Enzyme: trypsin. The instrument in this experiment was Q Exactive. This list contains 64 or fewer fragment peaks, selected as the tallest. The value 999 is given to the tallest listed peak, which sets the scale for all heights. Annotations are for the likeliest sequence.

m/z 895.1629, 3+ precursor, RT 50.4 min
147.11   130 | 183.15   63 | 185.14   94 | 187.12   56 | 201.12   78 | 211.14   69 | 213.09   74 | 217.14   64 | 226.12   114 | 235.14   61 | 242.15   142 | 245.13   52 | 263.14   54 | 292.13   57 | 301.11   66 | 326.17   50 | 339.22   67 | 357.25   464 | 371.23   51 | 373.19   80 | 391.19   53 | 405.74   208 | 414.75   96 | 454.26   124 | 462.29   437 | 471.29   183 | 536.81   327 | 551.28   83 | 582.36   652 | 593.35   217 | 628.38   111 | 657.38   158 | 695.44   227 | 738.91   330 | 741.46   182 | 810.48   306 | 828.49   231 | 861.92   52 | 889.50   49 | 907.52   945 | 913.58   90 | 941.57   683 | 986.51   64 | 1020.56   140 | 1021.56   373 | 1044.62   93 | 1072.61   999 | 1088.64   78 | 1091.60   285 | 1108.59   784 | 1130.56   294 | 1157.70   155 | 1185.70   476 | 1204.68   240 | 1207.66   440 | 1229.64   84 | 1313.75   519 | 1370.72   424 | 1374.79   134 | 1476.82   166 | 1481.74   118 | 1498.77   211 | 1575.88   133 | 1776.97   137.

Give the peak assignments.
y1 at 147.11 | y3 at 357.25 | y5 at 582.36 | y6 at 695.44 | y8 at 907.52 | y8^2+ at 454.26 | y9 at 1021.56 | y10 at 1108.59 | y11 at 1207.66 | y12 at 1370.72 | y13 at 1498.77 | b6 at 628.38 | b7 at 741.46 | b7^2+ at 371.23 | b8 at 828.49 | b8^2+ at 414.75 | b9 at 941.57 | b9^2+ at 471.29 | b10 at 1072.61 | b10^2+ at 536.81 | b11 at 1185.70 | b11^2+ at 593.35 | b12 at 1313.75 | b12^2+ at 657.38 | b13 at 1476.82 | b13^2+ at 738.91 | b14 at 1575.88 | b16 at 1776.97 | y13-17 at 1481.74 | b9-18^2+ at 462.29 | b18-17^2+ at 986.51 | a9 at 913.58 | a10 at 1044.62 | a11 at 1157.70 | internal LP-28 at 183.15 | internal IS at 201.12 | internal LP at 211.14 | internal PD at 213.09 | internal LM-28 at 217.14 | internal PQ at 226.12 | internal YV-28 at 235.14 | internal IQ at 242.15 | internal LM at 245.13 | internal YV at 263.14 | internal QY at 292.13 | internal PDL at 326.17 | internal MIQ at 373.19 | internal QYV at 391.19 | internal PDLPQ at 551.28

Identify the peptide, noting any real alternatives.
  RISGTLLSLMIQYVSNPDLPQPLK: high

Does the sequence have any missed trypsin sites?
Uncut after R1; total 1.